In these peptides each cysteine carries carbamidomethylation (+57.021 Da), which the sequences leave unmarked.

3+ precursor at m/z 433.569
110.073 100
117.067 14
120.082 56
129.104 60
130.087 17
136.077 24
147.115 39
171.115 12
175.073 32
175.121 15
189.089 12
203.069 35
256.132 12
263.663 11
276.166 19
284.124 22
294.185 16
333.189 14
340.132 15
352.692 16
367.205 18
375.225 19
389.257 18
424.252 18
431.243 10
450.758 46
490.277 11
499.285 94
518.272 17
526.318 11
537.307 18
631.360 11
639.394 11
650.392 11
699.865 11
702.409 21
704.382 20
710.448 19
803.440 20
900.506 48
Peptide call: DSVPPTAISHFK
ID confidence: 99%
Mods: none
Formula: C59H91N15O18
Theoretical neutral mass: 1297.6667 Da
Matched intensity: 69%
Cleavages seen: 10 of 11
Source protein: Nucleolar RNA helicase 2 (DDX21, Q9NR30)
Taxon: Homo sapiens
Observed mass: 1297.685 Da
Termini: one end was not made by the enzyme
Residues the ladder does not order: D1-S2
Fragment matches: 147.115 [y1], 294.185 [y2], 431.243 [y3], 518.272 [y4], 631.360 [y5], 702.409 [y6], 803.440 [y7], 900.506 [y8], 450.758 [y8++], 499.285 [y9++], 333.189 [y9+++], 203.069 [b2], 129.104 [y1-H2O], 130.087 [y1-NH3], 490.277 [y9-H2O++], 284.124 [b3-H2O], 175.073 [a2], 367.205 [internal-PPTA], 110.073 [immonium H], 120.082 [immonium F]

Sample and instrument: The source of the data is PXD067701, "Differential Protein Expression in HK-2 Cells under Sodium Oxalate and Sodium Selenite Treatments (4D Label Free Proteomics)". Sample source (organism): Homo sapiens. Experimental condition: strain: HK-2; material: cells. Enzyme used for proteolysis: trypsin. Instrument: Q Exactive; fragmentation: HCD.